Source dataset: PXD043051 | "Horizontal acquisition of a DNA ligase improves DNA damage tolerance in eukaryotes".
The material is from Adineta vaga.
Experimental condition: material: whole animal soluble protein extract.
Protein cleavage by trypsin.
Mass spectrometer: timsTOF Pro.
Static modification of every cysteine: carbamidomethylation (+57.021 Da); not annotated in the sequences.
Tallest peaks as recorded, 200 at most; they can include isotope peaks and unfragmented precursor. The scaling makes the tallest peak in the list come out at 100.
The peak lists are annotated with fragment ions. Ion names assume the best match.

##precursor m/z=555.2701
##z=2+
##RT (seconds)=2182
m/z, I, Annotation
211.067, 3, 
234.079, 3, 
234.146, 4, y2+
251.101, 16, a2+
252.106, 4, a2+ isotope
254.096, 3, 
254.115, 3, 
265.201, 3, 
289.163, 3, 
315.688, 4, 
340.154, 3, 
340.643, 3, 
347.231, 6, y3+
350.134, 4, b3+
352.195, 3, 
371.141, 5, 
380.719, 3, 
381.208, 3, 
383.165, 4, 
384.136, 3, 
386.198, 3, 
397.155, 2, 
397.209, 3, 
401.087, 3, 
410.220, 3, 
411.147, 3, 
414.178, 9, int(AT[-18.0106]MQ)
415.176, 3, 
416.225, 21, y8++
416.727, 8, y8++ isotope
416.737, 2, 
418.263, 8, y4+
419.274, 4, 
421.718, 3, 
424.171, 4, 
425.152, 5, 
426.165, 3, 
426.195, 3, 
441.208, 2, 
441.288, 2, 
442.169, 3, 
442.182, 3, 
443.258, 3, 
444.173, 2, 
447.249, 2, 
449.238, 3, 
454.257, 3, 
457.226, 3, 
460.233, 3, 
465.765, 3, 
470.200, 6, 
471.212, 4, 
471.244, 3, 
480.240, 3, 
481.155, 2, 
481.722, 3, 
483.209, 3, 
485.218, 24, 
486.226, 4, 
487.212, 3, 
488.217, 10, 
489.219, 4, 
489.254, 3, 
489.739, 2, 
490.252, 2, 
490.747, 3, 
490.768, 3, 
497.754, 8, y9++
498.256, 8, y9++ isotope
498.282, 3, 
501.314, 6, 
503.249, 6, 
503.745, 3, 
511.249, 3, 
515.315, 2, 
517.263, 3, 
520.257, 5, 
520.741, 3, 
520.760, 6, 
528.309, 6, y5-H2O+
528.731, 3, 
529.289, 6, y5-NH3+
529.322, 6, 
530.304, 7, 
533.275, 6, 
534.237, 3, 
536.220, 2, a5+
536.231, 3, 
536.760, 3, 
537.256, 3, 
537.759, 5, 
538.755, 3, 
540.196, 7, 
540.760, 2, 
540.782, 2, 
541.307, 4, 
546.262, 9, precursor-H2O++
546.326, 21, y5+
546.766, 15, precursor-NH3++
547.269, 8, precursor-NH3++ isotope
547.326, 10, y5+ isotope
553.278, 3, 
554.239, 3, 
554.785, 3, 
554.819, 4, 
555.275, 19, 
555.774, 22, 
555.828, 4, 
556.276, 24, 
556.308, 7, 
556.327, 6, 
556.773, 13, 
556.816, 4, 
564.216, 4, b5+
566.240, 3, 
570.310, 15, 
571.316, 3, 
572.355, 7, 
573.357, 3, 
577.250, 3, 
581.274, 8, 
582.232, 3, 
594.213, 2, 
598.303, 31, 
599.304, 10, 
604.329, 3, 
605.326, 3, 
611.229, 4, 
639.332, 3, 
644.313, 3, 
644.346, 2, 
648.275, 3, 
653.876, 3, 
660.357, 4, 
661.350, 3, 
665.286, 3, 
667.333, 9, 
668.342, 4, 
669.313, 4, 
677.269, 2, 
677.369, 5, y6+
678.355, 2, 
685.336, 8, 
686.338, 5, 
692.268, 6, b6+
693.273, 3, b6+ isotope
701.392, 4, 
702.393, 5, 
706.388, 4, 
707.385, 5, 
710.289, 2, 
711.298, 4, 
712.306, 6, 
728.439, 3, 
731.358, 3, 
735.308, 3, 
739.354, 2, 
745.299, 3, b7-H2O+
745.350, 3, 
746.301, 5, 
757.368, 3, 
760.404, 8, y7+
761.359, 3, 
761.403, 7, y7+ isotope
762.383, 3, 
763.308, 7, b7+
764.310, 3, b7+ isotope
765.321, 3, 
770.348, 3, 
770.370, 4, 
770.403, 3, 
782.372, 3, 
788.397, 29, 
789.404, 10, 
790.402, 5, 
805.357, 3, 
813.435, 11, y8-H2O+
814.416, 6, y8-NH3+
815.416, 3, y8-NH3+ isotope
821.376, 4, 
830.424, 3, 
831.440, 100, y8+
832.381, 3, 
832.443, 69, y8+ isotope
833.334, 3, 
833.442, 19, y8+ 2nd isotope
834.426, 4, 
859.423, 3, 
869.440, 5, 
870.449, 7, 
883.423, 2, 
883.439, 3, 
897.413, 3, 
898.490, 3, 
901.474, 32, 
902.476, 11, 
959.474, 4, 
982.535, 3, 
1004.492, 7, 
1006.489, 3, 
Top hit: DYAT[-18.0106]MQALSK
Est. probability: 90%
PTMs: dehydration on T4; Molecular formula: C48H76N12O16S; Precursor error: +3.0 ppm; Matched intensity: 35%; Residues whose order the peaks leave open: S9-K10